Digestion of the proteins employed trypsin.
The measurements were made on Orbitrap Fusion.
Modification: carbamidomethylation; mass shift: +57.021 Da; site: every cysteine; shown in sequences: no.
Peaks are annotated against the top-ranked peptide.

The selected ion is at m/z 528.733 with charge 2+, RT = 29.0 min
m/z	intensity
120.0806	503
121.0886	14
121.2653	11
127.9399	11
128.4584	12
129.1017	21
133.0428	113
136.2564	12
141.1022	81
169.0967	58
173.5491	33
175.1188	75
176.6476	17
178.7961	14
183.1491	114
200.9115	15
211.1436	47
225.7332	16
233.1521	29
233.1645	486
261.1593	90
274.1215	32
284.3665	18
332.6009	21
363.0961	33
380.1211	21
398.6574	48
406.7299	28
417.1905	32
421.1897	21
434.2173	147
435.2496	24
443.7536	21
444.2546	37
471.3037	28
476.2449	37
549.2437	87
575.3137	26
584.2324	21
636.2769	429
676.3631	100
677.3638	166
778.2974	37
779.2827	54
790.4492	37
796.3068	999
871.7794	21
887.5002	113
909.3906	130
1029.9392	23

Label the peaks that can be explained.
y(1) 175.12
y(3) 434.22
y(4) 549.24
y(5) 636.28
y(6) 796.31
y(6)++ 398.66
y(7) 909.39
b(2) 261.16
b(3) 421.19
y(3)-NH3 417.19
y(6)-H2O 778.30
y(6)-NH3 779.28
a(2) 233.16
internal LC 274.12
internal CSD 363.10
imm. F 120.08
imm. C(cam) 133.04

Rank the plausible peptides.
FLCSDCVR
How sure: 99%